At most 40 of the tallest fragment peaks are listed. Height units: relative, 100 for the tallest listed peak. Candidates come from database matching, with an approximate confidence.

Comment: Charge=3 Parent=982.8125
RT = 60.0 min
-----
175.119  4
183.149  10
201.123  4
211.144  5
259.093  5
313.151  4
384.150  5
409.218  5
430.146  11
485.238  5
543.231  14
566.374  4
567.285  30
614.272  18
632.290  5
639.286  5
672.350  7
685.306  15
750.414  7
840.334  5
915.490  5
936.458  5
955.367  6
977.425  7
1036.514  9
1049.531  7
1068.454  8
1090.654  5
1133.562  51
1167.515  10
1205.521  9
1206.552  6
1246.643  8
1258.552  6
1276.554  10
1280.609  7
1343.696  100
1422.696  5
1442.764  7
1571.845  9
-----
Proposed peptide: ASTATAEETDIDAVEVPLPGNDVLEFSR (0.90)
Elemental formula: C126H200N32O49
Matched intensity: 69%
Source protein: Carboxyl-terminal PDZ ligand of neuronal nitric oxide synthase protein (NOS1AP, O75052)
Protein positions: 208-235
Species: Homo sapiens
Observed mass: 2945.416 Da
Peak labels:
- y12, 1343.70
- y10, 1133.56
- y10++, 567.29
- b7-H2O, 614.27
- PL-CO internal, 183.15
- b13, 1276.55
- b12, 1205.52
- y9, 1036.51
- y11, 1246.64
- y12++, 672.35
- y6, 750.41
- y13, 1442.76
- b13-H2O, 1258.55
- EE internal, 259.09
- b7, 632.29
- y3, 409.22
- PGND internal, 384.15
- b6-H2O, 485.24
- PL internal, 211.14
- b4-H2O, 313.15
- y1, 175.12

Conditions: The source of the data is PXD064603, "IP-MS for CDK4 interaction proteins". The sample is from Homo sapiens. Flag immunoprecipitation-mass spectrometry was used to find proteins that interact with CDK4, seeking deubiquitinases that control CDK4 stability. HEK-293T cells were transfected with Flag-tagged CDK4 or an empty Flag vector and the anti-Flag pull-downs were compared. Conditions of this sample: strain: HEK-293T; material: cells; genotype: Flag-CDK4 overexpression; treatment: anti-Flag immunoprecipitation; time: 48 h after transfection; extract: Flag M2-agarose pull-down, SDS-PAGE. The protease used was trypsin. The peptide ions were fragmented by HCD; the mass spectrometer was Orbitrap Fusion Lumos.